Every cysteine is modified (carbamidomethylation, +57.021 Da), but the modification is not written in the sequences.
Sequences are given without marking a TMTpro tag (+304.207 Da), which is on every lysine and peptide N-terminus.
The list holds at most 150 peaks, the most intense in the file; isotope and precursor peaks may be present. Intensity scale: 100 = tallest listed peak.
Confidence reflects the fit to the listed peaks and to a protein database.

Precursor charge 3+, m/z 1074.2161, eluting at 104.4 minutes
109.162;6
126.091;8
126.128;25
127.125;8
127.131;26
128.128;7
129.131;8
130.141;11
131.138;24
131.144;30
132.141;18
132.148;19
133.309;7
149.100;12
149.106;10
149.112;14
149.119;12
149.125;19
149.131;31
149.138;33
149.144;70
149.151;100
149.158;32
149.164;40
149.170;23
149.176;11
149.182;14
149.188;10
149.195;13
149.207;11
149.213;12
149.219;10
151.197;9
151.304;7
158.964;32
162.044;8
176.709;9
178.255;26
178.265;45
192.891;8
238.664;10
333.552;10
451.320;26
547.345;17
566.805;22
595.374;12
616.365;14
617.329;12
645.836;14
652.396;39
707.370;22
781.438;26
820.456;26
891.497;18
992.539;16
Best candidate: LECIATSATGLESDILCDSVEGGSK
Certainty: good
Mods: only the fixed ones | Molecular formula: C122[13C]14H228N30[15N]4O50S2 | Precursor mass error: +4.0 ppm | Share of listed intensity explained: 34% | Bond coverage: 9 of 24 | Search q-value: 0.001
What each peak is: 126.13 is reporter ion | 127.13 is reporter ion | 127.13 is reporter ion | 128.13 is reporter ion | 129.13 is reporter ion | 130.14 is reporter ion | 131.14 is reporter ion | 131.14 is reporter ion | 132.14 is reporter ion | 132.15 is reporter ion | 451.32 is y1 | 547.35 is b2 | 595.37 is y3 | 652.40 is y4 | 707.37 is b3 | 781.44 is y5 | 820.46 is b4 | 891.50 is b5 | 992.54 is b6

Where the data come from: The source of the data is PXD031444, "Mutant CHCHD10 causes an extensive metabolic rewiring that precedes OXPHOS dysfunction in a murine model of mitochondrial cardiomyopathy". The analysed material came from Mus musculus. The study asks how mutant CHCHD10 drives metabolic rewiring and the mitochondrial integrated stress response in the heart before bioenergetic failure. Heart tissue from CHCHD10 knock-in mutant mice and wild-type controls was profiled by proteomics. Sample conditions: material: heart. Peptides were generated by digestion with trypsin. Peptides were fragmented with HCD and the spectra were recorded on Orbitrap Fusion Lumos.